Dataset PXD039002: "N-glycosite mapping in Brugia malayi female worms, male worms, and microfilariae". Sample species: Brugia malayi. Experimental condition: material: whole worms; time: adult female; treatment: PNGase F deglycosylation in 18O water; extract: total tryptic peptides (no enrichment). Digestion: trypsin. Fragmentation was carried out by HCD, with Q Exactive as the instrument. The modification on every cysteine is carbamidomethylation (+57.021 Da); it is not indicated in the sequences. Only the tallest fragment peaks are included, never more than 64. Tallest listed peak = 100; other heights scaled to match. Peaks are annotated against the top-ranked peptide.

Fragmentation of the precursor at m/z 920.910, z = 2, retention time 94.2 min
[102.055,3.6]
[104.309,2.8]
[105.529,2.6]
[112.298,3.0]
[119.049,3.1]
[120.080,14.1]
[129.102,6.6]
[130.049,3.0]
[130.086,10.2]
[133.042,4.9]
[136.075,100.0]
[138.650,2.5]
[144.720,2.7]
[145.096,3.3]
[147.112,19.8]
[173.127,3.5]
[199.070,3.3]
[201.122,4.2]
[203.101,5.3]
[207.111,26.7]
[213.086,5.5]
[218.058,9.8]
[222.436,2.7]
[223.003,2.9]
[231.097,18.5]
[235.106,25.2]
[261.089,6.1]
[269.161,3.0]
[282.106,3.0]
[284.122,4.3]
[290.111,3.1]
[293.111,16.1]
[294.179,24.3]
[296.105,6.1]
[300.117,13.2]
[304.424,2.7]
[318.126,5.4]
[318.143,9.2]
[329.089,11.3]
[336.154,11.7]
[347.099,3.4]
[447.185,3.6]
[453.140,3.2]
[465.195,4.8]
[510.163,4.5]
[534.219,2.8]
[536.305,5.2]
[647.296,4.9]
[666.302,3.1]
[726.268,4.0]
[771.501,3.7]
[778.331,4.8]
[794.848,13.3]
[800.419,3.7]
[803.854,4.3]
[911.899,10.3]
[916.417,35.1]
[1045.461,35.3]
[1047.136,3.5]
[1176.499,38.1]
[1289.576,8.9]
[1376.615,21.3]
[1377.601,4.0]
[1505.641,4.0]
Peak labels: 102.055 = imm. E, 120.080 = imm. F, 129.102 = y1-H2O, 130.086 = y1-NH3, 133.042 = imm. C(cam), 136.075 = imm. Y, 147.112 = y1, 173.127 = int. SL-CO, 201.122 = int. SL, 203.101 = int. TE-CO, 207.111 = a2, 213.086 = int. TE-H2O, 218.058 = int. GC, 231.097 = int. TE, 235.106 = b2, 261.089 = int. ME, 293.111 = int. YE, 294.179 = y2, 300.117 = int. TES-H2O, 318.126 = int. TES, 318.143 = b3-H2O, 329.089 = int. EGC-H2O, 336.154 = b3, 347.099 = int. EGC, 447.185 = b4-H2O, 453.140 = int. CYE, 465.195 = b4, 510.163 = int. EGCY, 534.219 = b5-H2O, 536.305 = y4, 647.296 = b6-H2O, 778.331 = b7-H2O, 794.848 = y13-H2O^2, 803.854 = y13^2, 911.899 = p-H2O^2, 916.417 = y7, 1045.461 = y8, 1176.499 = y9, 1289.576 = y10, 1376.615 = y11
Best hit: YATESLMEGCYELFK
Assignment confidence: 0.99
PTMs: only the fixed ones
Elemental formula: C82H121N17O27S2
Calculated mass: 1839.8059 Da
Taxon: Brugia malayi
Observed mass: 1839.805 Da